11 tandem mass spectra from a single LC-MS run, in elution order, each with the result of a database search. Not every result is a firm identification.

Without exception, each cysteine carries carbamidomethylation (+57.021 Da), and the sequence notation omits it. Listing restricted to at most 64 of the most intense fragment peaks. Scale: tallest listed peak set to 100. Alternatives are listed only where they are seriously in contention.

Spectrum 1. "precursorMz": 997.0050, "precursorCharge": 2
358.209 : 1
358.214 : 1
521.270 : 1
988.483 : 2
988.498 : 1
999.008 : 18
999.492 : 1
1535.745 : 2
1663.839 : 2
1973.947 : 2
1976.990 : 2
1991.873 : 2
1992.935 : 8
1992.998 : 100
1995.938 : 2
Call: LSEKPLHCIHQEYPNK (highly likely)
Explained intensity: 75% | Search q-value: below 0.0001 | Order not fixed by the main ion series: L1-E3, P5-E12, P14-K16
Interpreted peaks:
m/z 1993.00: parent
m/z 1535.75: y12
m/z 988.48: parent-NH3 2+
m/z 1663.84: y13
m/z 521.27: y4
m/z 358.21: y3

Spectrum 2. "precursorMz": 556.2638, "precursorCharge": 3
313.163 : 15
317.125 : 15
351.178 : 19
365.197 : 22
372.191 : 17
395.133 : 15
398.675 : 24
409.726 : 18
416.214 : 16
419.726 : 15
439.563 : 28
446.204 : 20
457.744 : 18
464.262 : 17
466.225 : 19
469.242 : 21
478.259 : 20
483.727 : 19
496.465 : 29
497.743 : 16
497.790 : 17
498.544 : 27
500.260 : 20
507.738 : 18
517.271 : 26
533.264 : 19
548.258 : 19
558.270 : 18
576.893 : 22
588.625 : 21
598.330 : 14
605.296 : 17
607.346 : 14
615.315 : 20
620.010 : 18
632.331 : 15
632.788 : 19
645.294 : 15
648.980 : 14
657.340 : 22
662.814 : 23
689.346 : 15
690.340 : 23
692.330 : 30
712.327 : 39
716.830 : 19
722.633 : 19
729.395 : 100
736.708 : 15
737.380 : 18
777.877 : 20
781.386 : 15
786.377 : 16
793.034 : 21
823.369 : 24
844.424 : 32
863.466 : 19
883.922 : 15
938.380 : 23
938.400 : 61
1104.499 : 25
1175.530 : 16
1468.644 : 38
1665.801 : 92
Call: DKTFAEMDPQDKNK (almost certain)
Explained intensity: 28% | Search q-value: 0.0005 | Protein match: dITP/XTP pyrophosphatase (rdgB, A0A3M7L966) | Order not fixed by the main ion series: D1-K2, T3-F4, Q10-K14
Interpreted peaks:
m/z 729.40: y6
m/z 938.40: b8
m/z 712.33: y12 2+
m/z 844.42: y7
m/z 692.33: b6
m/z 1104.50: y9
m/z 823.37: b7
m/z 365.20: y6 2+
m/z 469.24: internal PQDK
m/z 615.32: y5-NH3
m/z 372.19: internal QDK
m/z 1175.53: y10
m/z 632.33: y5

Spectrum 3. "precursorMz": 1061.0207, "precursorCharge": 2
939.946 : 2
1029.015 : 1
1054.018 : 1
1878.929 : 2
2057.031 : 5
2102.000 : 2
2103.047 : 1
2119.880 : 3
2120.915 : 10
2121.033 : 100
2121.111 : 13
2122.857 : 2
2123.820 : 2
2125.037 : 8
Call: GGKPYM[Oxidation]EPVTLKDDNGEVR (about even)
Interpreted peaks:
m/z 2121.03: parent
m/z 939.95: y16 2+
m/z 1029.02: parent-CH4SO 2+

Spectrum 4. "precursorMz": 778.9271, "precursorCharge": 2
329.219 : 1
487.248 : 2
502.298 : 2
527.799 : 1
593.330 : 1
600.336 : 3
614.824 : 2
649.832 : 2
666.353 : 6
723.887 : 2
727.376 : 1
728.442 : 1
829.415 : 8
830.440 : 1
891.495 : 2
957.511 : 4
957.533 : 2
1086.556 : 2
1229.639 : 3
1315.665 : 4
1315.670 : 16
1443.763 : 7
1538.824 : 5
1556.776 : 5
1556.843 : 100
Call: IKSAAEKYYASIGR (almost certain)
Explained intensity: 78% | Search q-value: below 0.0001 | Order not fixed by the main ion series: Y9-R14
Interpreted peaks:
m/z 1556.84: parent
m/z 829.42: y7
m/z 1443.76: y13
m/z 666.35: y6
m/z 957.51: y8
m/z 1315.67: y12
m/z 600.34: b6
m/z 1086.56: y9
m/z 891.50: b8
m/z 649.83: y12-NH3 2+
m/z 614.82: y11 2+
m/z 728.44: b7
m/z 329.22: b3

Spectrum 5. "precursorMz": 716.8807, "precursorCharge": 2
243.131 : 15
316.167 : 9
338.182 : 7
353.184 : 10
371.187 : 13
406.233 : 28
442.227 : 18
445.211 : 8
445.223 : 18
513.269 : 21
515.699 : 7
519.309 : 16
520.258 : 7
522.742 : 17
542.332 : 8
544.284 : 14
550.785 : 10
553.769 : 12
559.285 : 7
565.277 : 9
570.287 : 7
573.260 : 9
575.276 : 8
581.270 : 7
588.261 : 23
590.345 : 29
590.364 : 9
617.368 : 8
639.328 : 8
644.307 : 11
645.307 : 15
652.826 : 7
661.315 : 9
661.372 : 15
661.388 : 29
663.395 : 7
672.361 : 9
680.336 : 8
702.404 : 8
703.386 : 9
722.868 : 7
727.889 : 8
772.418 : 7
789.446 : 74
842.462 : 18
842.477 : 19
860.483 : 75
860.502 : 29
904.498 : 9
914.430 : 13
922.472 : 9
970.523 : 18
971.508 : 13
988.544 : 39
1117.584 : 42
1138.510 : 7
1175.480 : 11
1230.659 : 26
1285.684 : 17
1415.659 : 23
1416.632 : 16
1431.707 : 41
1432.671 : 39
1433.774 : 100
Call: MALEQAQAALSTAK (almost certain)
Explained intensity: 44% | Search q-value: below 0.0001 | Order not fixed by the main ion series: M1-A2, S11-K14
Interpreted peaks:
m/z 860.48: y9
m/z 789.45: y8
m/z 1117.58: y11
m/z 988.54: y10
m/z 590.35: y6
m/z 661.39: y7
m/z 406.23: y4
m/z 1230.66: y12
m/z 842.48: y9-H2O
m/z 970.52: y10-H2O
m/z 442.23: internal ALEQ
m/z 519.31: y5
m/z 971.51: y10-NH3
m/z 914.43: b9
m/z 644.31: b6
m/z 550.79: y11-NH3 2+
m/z 573.26: b5
m/z 316.17: b3
m/z 445.21: b4
m/z 559.29: y11 2+
m/z 772.42: y8-NH3

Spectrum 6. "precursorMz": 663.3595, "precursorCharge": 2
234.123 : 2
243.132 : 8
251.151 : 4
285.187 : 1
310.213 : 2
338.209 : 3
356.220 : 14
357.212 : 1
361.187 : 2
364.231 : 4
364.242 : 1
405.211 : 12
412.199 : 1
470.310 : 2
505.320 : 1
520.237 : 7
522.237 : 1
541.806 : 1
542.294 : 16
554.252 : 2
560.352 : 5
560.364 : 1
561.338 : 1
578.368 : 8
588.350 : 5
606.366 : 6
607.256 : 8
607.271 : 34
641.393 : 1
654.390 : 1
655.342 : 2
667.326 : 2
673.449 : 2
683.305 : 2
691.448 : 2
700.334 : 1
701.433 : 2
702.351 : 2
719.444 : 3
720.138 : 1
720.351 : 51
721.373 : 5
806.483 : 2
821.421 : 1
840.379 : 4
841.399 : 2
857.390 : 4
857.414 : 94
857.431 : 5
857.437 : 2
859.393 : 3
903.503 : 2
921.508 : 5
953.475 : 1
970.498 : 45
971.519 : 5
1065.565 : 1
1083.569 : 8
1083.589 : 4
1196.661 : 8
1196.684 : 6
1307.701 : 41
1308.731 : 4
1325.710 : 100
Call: ELLLHLSDTER (almost certain)
Explained intensity: 76% | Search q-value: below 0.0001 | Order not fixed by the main ion series: T9-R11
Interpreted peaks:
m/z 1325.71: parent
m/z 857.41: y7
m/z 720.35: y6
m/z 970.50: y8
m/z 607.27: y5
m/z 542.29: y9 2+
m/z 356.22: b3
m/z 405.21: y3
m/z 578.37: a5
m/z 243.13: b2
m/z 1196.66: y10
m/z 520.24: y4
m/z 606.37: b5
m/z 588.35: b5-H2O
m/z 921.51: b8
m/z 251.15: internal LH
m/z 840.38: y7-NH3
m/z 1083.59: y9
m/z 719.44: b6
m/z 338.21: b3-H2O
m/z 903.50: b8-H2O
m/z 701.43: b6-H2O
m/z 806.48: b7
m/z 702.35: y6-H2O
m/z 691.45: a6
m/z 953.48: y8-NH3
m/z 1065.57: y9-H2O

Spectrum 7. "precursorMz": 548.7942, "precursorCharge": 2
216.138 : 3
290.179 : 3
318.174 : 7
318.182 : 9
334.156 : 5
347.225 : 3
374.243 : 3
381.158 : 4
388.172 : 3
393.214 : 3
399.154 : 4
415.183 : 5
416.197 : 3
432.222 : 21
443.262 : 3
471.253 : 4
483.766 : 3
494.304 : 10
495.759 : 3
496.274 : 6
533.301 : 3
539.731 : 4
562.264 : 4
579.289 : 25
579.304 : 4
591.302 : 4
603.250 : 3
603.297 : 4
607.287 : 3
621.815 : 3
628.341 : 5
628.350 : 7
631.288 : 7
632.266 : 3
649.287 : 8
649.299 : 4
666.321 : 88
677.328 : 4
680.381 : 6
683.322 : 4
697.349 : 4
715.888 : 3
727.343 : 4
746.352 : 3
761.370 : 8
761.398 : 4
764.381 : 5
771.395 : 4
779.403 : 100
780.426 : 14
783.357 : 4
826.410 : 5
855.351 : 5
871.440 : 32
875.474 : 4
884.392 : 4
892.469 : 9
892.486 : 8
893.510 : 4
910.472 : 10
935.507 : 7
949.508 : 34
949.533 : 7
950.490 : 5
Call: FGILSFNGNK (almost certain)
Explained intensity: 53% | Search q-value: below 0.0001 | Order not fixed by the main ion series: G8-N9
Interpreted peaks:
m/z 779.40: b7
m/z 666.32: y6
m/z 949.51: y9
m/z 579.29: y5
m/z 432.22: y4
m/z 318.18: b3
m/z 892.49: y8
m/z 318.17: y3
m/z 950.49: b9
m/z 761.40: b7-H2O
m/z 649.30: y6-NH3
m/z 875.47: y8-NH3
m/z 562.26: y5-NH3

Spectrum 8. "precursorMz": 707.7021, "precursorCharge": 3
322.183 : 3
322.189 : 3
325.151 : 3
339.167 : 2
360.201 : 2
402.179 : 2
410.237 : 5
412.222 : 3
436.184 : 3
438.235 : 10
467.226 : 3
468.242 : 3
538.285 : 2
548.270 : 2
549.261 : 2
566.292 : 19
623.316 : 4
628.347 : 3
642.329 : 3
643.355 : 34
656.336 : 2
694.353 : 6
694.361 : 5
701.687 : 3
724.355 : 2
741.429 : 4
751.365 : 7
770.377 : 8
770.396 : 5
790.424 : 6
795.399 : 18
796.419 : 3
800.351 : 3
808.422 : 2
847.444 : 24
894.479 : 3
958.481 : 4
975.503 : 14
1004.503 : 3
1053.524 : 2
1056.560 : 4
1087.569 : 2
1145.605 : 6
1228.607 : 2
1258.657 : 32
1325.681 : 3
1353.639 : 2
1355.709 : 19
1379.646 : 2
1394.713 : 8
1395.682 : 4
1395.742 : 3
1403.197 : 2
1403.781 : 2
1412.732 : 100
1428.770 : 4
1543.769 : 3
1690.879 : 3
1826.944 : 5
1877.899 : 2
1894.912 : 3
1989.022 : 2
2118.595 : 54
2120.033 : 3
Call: ILYTHLWEGNVTQVYER (highly likely)
Explained intensity: 15% | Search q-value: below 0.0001 | Order not fixed by the main ion series: Y3-H5, W7-E8, G9-N10, Y15-R17
Interpreted peaks:
m/z 566.29: y4
m/z 795.40: y6
m/z 694.35: y5
m/z 741.43: b6
m/z 1056.56: b8
m/z 467.23: y3
m/z 1894.91: y15
m/z 628.35: b5
m/z 701.69: parent-H2O 3+
m/z 894.48: y7
m/z 1004.50: y16 2+
m/z 549.26: y4-NH3
m/z 1877.90: y15-NH3
m/z 339.17: y5-NH3 2+

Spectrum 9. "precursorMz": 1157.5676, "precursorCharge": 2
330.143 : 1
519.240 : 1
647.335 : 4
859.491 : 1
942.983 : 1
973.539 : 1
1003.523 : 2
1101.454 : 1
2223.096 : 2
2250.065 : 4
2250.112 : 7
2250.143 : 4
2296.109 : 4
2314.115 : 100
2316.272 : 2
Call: M[Oxidation]YTELTEDTLQNIVKENEK (about even)
Interpreted peaks:
m/z 2314.12: parent
m/z 647.34: y5
m/z 519.24: y4
m/z 942.98: y16-H2O 2+
m/z 973.54: y8
m/z 859.49: y7

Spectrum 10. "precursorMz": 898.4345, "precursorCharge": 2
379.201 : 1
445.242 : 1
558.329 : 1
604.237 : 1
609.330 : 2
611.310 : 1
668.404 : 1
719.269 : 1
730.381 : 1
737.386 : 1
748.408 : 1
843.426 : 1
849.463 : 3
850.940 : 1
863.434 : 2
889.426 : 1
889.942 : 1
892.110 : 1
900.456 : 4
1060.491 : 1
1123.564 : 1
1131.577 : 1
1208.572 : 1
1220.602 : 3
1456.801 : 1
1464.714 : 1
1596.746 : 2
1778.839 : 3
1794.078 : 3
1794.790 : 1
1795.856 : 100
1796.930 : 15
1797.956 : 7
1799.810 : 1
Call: KACEDDNLIQDLFSK (highly likely)
Explained intensity: 64% | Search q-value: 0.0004 | Protein match: Immunity protein 51 (D1631_14970, A0A3M7L7Z2) | Order not fixed by the main ion series: K1-A2, C3-D5, N7-I9, D11-K15
Interpreted peaks:
m/z 1795.86: parent
m/z 1596.75: y13
m/z 609.33: y5
m/z 719.27: b6
m/z 737.39: y6
m/z 889.43: parent-H2O 2+
m/z 604.24: b5

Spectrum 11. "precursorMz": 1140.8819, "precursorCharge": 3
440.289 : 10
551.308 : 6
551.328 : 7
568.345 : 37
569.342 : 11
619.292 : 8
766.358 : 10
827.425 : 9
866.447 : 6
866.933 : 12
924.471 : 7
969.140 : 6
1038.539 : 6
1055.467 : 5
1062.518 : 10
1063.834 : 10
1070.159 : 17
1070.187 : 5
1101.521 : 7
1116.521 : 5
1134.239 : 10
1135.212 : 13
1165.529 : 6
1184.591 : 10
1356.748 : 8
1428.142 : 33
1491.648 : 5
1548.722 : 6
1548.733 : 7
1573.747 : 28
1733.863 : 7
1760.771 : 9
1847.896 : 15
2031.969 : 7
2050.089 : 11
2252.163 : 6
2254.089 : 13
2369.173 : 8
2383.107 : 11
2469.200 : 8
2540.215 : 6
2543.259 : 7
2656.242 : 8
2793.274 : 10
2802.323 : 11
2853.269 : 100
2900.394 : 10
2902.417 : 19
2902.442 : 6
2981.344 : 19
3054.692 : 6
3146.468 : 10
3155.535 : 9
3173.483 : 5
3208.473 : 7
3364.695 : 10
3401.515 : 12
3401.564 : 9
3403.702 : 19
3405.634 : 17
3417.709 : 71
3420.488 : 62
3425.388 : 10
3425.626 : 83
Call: VNILQPGCGVGGHCIAVDPYFLTADFPMESR (highly likely)
Explained intensity: 33% | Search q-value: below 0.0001 | Order not fixed by the main ion series: V1-L4, P6-V10, G11-V17, P19-L22, P27-R31
Interpreted peaks:
m/z 2853.27: y26
m/z 568.35: b5
m/z 1573.75: y13
m/z 2981.34: y27
m/z 1847.90: b18
m/z 1135.21: parent-NH3 3+
m/z 866.93: b17 2+
m/z 2802.32: b26
m/z 2383.11: y21
m/z 440.29: b4
m/z 766.36: y6
m/z 1184.59: b22 2+
m/z 2469.20: b23
m/z 619.29: y5
m/z 551.33: b5-NH3
m/z 1038.54: b10
m/z 2540.22: b24

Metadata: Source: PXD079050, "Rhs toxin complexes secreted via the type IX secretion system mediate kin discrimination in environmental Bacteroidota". The sample comes from Chryseobacterium nematophagum. The study asks how Rhs toxin complexes (RtnA, RtnB, RtnC) of Chryseobacterium nematophagum are secreted and whether secretion depends on the type IX secretion system. Culture supernatant proteins (secretomes) from wild type and a T9SS mutant were compared by label-free proteomics, three replicates each. Proteins were subjected to digestion with trypsin. MS/MS acquired on timsTOF HT.